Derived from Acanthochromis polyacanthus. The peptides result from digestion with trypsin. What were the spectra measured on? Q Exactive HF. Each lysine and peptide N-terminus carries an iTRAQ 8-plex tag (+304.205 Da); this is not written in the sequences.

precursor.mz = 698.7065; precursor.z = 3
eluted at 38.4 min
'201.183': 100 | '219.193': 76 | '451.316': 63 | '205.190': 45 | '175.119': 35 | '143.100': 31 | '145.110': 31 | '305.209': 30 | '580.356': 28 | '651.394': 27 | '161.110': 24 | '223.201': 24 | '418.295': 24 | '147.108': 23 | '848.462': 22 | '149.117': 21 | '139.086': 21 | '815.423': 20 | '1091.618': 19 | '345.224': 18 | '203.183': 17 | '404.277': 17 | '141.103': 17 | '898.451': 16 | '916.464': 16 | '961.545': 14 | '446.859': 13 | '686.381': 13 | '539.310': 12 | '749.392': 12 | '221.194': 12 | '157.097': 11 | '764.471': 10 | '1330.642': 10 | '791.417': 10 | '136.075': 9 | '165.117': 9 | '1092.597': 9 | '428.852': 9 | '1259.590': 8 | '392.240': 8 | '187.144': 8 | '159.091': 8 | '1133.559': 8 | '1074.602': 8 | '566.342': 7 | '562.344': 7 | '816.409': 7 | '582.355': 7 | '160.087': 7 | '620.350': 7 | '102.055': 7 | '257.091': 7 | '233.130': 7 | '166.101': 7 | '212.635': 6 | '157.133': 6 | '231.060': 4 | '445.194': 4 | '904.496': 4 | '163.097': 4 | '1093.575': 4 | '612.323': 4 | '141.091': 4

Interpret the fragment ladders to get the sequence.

Precursor (3+) at m/z 698.7065: neutral mass 2093.098 Da.

y series, reading in from the C-terminus, initial value water plus a proton (19.018):
y1 451.316: +432.298 = K(+304.21)
y2 580.356: +129.040 = E
y3 651.394: +71.038 = A
y4 764.471: +113.077 = L/I
Remainder from the last y ion to MH+: 1329.63 = unidentified residues

Starting from a proton (1.007), the b series reads from the N-terminus:
b1 392.240: +391.233 = S with the terminal +304.21
b2 539.310: +147.070 = F
b3 686.381: +147.071 = F
b4 815.423: +129.042 = E
b5 916.464: +101.041 = T
b? 1259.590: +343.126 = unidentified residues
b? 1330.642: +71.052 = A

Combined: SFFET[343.126]ALAEK. These steps give only the mass of each gap. Leu and Ile weigh the same, so both are written L.

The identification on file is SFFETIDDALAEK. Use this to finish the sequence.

343.126: IDD, 343.138 by calculation
Calculated mass 2093.114 Da; observed 2093.098 Da.

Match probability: 0.90
Peak labels: immonium E at 102.06, whole tag at 305.21, b(1) at 392.24, int(TIDD) at 445.19, y(1) at 451.32, b(2) at 539.31, y(2)-18 at 562.34, y(2) at 580.36, y(3) at 651.39, b(3) at 686.38, y(4) at 764.47, b(4) at 815.42, b(5)-18 at 898.45, b(5) at 916.46, b(8) at 1259.59, b(9) at 1330.64